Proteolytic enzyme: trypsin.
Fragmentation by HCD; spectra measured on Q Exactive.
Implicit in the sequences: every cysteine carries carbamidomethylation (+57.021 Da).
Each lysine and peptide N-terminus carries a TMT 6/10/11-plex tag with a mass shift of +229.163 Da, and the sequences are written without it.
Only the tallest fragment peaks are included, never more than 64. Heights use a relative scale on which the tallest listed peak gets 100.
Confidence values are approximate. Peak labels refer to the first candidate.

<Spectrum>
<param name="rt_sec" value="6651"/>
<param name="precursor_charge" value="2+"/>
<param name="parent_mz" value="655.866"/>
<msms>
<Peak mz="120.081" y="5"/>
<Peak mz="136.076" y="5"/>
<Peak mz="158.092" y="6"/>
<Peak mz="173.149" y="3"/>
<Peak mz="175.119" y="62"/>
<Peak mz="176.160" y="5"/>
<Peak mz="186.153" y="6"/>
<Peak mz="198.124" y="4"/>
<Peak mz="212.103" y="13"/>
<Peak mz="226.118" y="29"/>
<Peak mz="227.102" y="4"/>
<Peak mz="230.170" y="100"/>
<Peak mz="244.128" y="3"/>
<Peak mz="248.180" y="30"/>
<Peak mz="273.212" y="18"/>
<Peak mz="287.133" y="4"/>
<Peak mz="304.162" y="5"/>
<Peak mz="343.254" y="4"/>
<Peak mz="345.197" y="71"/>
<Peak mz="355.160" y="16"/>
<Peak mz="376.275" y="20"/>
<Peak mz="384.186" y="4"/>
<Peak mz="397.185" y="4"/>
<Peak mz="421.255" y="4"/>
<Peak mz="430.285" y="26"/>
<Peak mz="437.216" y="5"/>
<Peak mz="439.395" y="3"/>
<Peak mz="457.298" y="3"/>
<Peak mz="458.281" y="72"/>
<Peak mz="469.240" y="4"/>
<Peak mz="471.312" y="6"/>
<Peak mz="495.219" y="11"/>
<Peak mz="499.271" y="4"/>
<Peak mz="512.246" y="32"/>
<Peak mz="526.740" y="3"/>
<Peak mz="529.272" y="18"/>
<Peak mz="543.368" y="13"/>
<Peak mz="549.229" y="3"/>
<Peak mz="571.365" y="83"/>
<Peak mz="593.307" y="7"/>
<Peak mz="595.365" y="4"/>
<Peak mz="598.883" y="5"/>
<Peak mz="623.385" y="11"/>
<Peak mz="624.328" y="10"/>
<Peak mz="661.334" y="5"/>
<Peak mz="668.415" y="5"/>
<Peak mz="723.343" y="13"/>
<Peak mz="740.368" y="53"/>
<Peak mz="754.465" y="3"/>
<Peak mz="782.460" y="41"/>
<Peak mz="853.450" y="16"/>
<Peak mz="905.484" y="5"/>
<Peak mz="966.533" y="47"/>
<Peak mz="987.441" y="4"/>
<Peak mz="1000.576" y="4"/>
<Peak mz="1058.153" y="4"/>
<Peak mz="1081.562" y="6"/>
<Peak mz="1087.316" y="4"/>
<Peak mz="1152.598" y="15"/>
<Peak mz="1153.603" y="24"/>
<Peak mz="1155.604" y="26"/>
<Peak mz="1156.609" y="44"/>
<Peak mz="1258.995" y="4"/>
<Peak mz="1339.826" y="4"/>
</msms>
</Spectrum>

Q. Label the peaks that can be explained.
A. 175.119 (y1 +R); 304.162 (y2 +E); 529.272 (y4 +PQ); 740.368 (y6 +PN); 853.450 (y7 +I); 966.533 (y8 +I); 345.197 (b1 +D); 458.281 (b2 +I); 571.365 (b3 +I); 668.415 (b4 +P); 782.460 (b5 +N); 158.092 (y1-NH3); 287.133 (y2-NH3); 512.246 (y4-NH3); 723.343 (y6-NH3); 430.285 (a2); 543.368 (a3); 754.465 (a5); 198.124 (int. PQ-CO); 212.103 (int. PN); 226.118 (int. PQ); 355.160 (int. PQE); 437.216 (int. PNPQ); 230.170 (cleaved tag)

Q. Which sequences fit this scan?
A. DIIPNPQER (prob. 99%)